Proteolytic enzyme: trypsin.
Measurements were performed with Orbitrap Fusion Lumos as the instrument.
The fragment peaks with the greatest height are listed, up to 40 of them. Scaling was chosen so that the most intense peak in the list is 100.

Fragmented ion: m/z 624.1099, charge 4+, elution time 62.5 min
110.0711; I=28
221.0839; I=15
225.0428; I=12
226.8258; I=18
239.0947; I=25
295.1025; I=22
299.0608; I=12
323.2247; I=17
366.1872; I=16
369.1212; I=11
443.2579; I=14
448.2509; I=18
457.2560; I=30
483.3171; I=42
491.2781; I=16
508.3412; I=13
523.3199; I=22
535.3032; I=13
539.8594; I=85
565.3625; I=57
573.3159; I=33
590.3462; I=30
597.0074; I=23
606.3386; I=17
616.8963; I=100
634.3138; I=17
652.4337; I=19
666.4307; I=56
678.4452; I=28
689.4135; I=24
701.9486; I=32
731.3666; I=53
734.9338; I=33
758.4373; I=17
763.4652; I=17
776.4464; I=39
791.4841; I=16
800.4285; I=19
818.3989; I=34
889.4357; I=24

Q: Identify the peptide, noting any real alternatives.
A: {"(+304.21)-K(+304.21)VEIPGVATTASPSSEVGR": "very strong"}

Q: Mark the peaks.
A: 616.90 [b6 2+] | 539.86 [b4 2+] | 666.43 [b7 2+] | 731.37 [y7] | 483.32 [b3 2+] | 818.40 [y8] | 701.95 [b8 2+] | 889.44 [y9] | 634.31 [y6] | 366.19 [y7 2+]